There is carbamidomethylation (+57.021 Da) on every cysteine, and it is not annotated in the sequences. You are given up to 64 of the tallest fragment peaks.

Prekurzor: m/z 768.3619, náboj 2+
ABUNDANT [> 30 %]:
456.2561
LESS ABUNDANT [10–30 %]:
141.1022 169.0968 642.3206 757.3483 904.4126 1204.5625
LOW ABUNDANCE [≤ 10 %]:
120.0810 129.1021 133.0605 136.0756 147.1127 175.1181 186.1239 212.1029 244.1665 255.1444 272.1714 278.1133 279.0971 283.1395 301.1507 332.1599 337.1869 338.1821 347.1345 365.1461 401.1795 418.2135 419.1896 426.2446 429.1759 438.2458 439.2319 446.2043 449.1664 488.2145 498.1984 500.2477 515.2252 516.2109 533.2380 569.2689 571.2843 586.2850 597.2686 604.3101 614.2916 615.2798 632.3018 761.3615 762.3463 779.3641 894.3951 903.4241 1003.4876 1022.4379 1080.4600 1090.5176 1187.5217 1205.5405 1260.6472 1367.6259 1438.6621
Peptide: PAYNSVFN(+0.98)ADPSPR - 0.99
Calculated monoisotopic mass: 1534.7052 Da; Intensity explained: 88%; Bonds covered: 12 of 13; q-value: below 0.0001; Protein's organism: Sordaria macrospora; Precursor neutral mass: 1534.709 Da
Peak labels: 120.0810 (imm F), 136.0756 (imm Y), 141.1022 (a2), 169.0968 (b2), 175.1181 (y1), 255.1444 (y2-17), 272.1714 (y2), 278.1133 (int YN), 283.1395 (int NSV-18), 301.1507 (int NSV), 332.1599 (b3), 347.1345 (int YNS-18), 365.1461 (int YNS), 429.1759 (b4-17), 438.2458 (y4-18), 439.2319 (y4-17), 446.2043 (b4), 449.1664 (int FN(+0.98)AD), 456.2561 (y4), 515.2252 (b5-18), 516.2109 (b5-17), 533.2380 (b5), 571.2843 (y5), 604.3101 (a6), 614.2916 (b6-18), 615.2798 (b6-17), 632.3018 (b6), 642.3206 (y6), 757.3483 (y7), 761.3615 (b7-18), 762.3463 (b7-17), 779.3641 (b7), 894.3951 (b8), 904.4126 (y8), 1003.4876 (y9), 1080.4600 (b10), 1090.5176 (y10), 1187.5217 (y11-17), 1204.5625 (y11), 1367.6259 (y12), 1438.6621 (y13)

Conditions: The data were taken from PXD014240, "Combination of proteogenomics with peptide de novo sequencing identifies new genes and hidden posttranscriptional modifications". Organism of origin: Sordaria macrospora. Recorded for this sample: strain: R19027 (wild type); genotype: wild type; genome: PRJNA391581; material: mycelium; time: 7 days; medium: BMM liquid medium; method: trypsin digestion, pH 8. Digestion was done with trypsin.